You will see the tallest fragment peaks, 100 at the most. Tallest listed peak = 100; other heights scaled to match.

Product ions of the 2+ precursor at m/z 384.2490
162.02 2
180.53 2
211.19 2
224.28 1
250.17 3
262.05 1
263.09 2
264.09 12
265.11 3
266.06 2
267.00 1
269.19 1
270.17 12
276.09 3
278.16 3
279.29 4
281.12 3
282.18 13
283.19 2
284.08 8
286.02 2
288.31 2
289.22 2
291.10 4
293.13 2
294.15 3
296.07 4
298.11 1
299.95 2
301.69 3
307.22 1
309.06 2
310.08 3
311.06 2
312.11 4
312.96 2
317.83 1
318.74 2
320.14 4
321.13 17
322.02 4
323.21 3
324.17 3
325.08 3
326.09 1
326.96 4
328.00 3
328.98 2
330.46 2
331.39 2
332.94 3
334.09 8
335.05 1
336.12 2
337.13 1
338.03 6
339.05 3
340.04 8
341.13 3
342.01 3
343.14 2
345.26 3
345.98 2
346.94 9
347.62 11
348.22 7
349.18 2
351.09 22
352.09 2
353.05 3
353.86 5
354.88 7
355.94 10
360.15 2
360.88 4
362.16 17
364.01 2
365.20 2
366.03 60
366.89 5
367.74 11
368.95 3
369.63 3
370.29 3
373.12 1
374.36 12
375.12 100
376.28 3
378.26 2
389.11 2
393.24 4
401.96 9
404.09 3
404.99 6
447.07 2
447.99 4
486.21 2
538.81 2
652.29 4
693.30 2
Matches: no reliable match
Precursor neutral mass: 766.483 Da

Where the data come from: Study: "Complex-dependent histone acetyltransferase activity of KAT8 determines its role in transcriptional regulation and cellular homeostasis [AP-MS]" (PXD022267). Material from Homo sapiens was analysed. Conditions of this sample: strain: THP-1; material: cells, anti-FLAG immunoprecipitate; treatment: anti-FLAG pull-down; mixed bait: parental, FLAG-KANSL2, FLAG-KANSL3, FLAG-KAT8. The digestion used trypsin. The spectra come from Orbitrap Fusion Lumos, and fragmentation was by CID. Fragment masses are of low resolution, good to about 0.5 m/z.